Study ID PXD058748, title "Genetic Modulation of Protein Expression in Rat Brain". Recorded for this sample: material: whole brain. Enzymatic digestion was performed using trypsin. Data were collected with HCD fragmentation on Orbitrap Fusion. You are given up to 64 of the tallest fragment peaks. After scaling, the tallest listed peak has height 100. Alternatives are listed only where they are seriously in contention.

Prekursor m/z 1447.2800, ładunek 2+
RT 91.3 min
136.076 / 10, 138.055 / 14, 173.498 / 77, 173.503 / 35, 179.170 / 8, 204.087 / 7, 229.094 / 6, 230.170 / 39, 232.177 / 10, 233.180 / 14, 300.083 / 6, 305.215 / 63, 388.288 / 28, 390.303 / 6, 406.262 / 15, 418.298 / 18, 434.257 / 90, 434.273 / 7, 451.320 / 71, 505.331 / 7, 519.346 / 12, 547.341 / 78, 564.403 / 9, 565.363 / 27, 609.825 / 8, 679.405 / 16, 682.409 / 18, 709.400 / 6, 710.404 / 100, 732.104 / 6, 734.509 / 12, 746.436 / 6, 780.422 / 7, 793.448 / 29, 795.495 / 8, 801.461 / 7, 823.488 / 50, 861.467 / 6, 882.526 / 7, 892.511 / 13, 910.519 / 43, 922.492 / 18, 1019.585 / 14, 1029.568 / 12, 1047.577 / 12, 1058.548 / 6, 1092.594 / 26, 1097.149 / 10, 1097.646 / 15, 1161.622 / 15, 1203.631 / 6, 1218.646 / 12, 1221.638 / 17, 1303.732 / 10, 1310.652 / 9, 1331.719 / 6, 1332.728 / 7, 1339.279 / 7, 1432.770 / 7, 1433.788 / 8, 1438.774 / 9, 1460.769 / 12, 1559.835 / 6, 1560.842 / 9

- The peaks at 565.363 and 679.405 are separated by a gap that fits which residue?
  Spacing 114.042 -> asparagine (N), residue mass 114.043.

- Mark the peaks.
  451.320 (y(1) +K[TMTpro]), 565.363 (y(2) +N), 679.405 (y(3) +N), 793.448 (y(4) +N), 922.492 (y(5) +E), 1092.594 (y(7) +GL), 1221.638 (y(8) +E), 1433.788 (y(10) +VI), 434.257 (b(1) +[TMTpro]-E), 547.341 (b(2) +L), 710.404 (b(3) +Y), 823.488 (b(4) +L), 910.519 (b(5) +S), 1047.577 (b(6) +H), 1161.622 (b(7) +N), 1218.646 (b(8) +G), 1331.719 (b(9) +I), 1460.769 (b(10) +E), 1559.835 (b(11) +V), 780.422 (b(11) 2+), 1203.631 (y(8)-H2O), 892.511 (b(5)-H2O), 1029.568 (b(6)-H2O), 406.262 (a(1)), 519.346 (a(2)), 682.409 (a(3)), 795.495 (a(4)), 882.526 (a(5)), 1019.585 (a(6)), 1303.732 (a(9)), 1432.770 (a(10)), 1438.774 (p-NH3 2+), 229.094 (NN internal), 136.076 (imm. Y), 305.215 (tag ion), 1332.728 (b(9) isotope), 1560.842 (b(11) isotope)

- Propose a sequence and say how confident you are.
  [TMTpro]-ELYLSHNGIEVIEGLENNNK[TMTpro] (firm)

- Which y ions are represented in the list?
  y1, y2, y3, y4, y5, y7, y8 and y10.

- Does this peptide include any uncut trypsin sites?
  Zero missed sites.

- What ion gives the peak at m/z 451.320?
  The peak at m/z 451.320 comes from y(1), that is, the last residue (K), charge 1+.